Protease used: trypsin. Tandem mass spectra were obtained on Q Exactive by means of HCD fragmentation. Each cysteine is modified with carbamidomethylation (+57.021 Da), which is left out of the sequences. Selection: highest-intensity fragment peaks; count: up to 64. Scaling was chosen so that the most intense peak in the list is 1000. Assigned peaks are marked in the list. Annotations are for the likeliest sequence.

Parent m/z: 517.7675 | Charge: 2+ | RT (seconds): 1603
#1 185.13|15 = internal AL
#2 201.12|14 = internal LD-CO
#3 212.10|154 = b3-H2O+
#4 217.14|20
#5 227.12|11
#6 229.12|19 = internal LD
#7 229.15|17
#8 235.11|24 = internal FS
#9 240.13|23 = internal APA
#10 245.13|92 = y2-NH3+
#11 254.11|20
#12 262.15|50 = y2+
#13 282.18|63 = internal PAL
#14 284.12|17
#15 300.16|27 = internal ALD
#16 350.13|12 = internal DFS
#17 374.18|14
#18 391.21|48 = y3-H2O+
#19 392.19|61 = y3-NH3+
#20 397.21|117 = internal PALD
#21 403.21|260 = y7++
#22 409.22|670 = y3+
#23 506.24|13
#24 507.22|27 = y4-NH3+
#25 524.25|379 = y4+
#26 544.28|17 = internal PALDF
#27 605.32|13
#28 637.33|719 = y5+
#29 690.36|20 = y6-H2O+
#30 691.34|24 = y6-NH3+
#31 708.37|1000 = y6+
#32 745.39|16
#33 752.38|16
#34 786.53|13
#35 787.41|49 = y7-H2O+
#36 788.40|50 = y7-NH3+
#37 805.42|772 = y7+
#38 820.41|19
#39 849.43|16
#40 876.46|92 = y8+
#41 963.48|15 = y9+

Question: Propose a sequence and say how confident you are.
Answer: ASAPALDFSR [very high, 99%]